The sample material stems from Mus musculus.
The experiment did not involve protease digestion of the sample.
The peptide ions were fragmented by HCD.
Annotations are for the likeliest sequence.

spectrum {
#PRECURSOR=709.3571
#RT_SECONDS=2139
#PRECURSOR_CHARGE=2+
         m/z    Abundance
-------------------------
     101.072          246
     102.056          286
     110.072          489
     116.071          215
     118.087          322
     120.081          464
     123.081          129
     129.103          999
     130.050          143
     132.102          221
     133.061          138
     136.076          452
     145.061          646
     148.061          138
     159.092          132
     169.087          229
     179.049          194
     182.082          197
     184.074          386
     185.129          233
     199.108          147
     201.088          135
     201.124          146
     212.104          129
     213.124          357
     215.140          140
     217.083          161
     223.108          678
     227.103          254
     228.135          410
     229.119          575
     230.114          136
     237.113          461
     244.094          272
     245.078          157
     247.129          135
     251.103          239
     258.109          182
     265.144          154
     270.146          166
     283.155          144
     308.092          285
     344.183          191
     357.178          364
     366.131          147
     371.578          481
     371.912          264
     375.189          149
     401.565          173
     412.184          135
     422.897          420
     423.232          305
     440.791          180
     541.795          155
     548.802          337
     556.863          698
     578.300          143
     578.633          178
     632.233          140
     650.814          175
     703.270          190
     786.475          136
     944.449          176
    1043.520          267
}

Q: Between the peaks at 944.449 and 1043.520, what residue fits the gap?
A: Difference 99.071, in line with valine (V) (residue mass 99.068).

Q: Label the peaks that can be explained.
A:
a2+	223.108
y2-H2O+	229.119
H immonium	110.072
Y immonium	136.076
y3-H2O+	357.178
y1+	118.087
E immonium	102.056
b9+	1043.520
Q immonium	101.072
b2+	251.103
b6+	703.270
b8+	944.449
b11++	650.814
y3+	375.189
b3+	366.131
b5+	632.233
y7+	786.475
y2+	247.129

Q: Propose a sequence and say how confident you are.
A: SYDEHAKLVQEV (99%)

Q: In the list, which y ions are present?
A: y1, y2, y3 and y7.

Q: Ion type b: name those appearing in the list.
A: b2, b3, b5, b6, b8, b9 and b11.